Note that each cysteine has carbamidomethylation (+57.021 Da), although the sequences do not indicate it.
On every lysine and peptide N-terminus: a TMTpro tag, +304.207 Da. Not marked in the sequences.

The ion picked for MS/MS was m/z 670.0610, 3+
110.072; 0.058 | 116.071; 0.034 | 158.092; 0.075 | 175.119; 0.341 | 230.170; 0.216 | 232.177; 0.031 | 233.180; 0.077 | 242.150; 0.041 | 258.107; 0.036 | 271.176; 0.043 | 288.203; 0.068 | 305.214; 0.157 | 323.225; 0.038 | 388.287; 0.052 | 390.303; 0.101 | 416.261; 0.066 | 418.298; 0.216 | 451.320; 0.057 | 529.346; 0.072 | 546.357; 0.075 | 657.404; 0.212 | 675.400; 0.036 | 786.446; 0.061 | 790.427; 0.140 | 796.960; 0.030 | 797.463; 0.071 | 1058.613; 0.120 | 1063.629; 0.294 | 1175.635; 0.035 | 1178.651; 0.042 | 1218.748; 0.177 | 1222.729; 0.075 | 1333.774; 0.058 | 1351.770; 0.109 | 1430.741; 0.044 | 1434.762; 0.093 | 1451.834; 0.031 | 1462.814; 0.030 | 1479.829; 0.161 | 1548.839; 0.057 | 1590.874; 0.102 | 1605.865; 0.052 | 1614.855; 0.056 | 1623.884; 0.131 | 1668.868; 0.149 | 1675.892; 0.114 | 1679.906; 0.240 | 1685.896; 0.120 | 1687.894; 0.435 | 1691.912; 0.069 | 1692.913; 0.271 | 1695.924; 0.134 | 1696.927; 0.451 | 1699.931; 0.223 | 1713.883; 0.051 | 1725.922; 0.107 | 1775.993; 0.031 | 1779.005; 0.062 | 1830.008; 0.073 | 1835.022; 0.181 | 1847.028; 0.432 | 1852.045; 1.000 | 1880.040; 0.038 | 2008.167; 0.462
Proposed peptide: LQEDKEQIQLR [0.99]
PTMs: only the fixed ones; Molecular formula: C75[13C]14H152N20[15N]4O27; Cleavages seen: 10 of 10; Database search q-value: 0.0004; Protein's organism: Python bivittatus; Neutral mass: 2007.161 Da; Residues the ladder does not order: none
Peak identities:
2008.167	parent
175.119	y1
418.298	b1
657.404	y5
1218.748	y7
1479.829	b7
305.214	whole tag
790.427	b4
1351.770	b6
1590.874	y10
390.303	a1
158.092	y1-17
1222.729	b5
546.357	b2
529.346	y4
288.203	y2
416.261	y3
786.446	y6
1333.774	y8
271.176	y2-17
675.400	b3
1451.834	a7
1462.814	y9
796.960	b8^2

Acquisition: Taxon: Python bivittatus. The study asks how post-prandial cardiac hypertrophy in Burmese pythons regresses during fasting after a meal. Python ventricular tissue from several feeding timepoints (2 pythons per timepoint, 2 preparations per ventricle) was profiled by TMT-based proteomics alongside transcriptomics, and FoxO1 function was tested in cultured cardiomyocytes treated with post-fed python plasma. Sample details: material: heart ventricle tissue; mixed: pooled feeding timepoints (TMT multiplex). Enzymatic digestion was performed using trypsin. The data come from Q Exactive HF-X. Peaks come from MaxQuant's processed lists, in which most multiply charged fragments are given as 1+.